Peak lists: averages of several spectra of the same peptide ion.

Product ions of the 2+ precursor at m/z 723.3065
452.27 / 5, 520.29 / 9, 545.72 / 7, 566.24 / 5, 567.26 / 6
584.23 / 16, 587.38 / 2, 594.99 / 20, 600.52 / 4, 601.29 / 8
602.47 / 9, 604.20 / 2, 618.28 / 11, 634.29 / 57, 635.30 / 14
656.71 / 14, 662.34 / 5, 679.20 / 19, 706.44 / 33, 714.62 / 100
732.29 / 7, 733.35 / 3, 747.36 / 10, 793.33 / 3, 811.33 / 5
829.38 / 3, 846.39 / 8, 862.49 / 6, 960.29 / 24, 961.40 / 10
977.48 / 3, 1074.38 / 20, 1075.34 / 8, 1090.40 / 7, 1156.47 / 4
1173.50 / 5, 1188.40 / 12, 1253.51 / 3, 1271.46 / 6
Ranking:
1. GSINNDINS[Phospho]FER | 99%
Modified residues: phosphorylation on S9 | Molecular formula: C56H89N18O25P | Bond coverage: 7 of 11 | Residues whose order the peaks leave open: G1-I3, S9-E11
Assignments: precursor-H2O^2 714.62, y5-H3PO4 634.29, y7 960.29, y9^2 594.99, y8 1074.38, b6-NH3 584.23, y5-H3PO4+i 635.30, y9 1188.40, y4 618.28, y6-H3PO4 747.36, y7+i 961.40, y4-H3PO4 520.29, y10-H3PO4^2 602.47, b6 601.29, y8+i 1075.34, y9-H3PO4 1090.40, y5 732.29, y9-H3PO4^2 545.72, b11 1271.46, y7-H3PO4 862.49, b8-NH3 811.33, b11-H3PO4 1173.50, b9-H2O 977.48, b11-H2O 1253.51, y5+i 733.35

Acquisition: The sample originates from Plasmodium falciparum. MS2 fragmentation method: CID. Expect fragment mass errors of up to 0.5 m/z.